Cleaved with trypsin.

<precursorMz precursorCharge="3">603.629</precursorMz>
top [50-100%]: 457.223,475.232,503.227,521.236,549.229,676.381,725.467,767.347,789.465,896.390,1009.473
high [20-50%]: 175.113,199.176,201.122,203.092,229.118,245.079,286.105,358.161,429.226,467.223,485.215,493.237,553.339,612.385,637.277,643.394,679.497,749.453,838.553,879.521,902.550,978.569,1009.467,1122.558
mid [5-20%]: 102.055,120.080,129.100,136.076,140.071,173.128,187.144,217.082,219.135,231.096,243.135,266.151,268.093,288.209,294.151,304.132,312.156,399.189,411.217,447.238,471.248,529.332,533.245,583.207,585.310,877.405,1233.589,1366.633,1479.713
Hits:
1. ETVLDELLEYHYER [high]
Calculated monoisotopic mass: 1807.8628 Da
Intensity explained: 24%
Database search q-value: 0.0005
Precursor neutral mass: 1807.865 Da
Order taken from the database: E1-T2, D5-E6, Y10-H11, Y12-R14
Annotation:
467.22,y3 +YER
767.35,y5 +YH
896.39,y6 +E
1009.47,y7 +L
1122.56,y8 +L
1366.63,y10 +DE
1479.71,y11 +L
231.10,b2 +ET
1233.59,y9-H2O
312.16,b3-H2O
102.06,a1
358.16,int. LDE
471.25,int. LDEL
136.08,immonium Y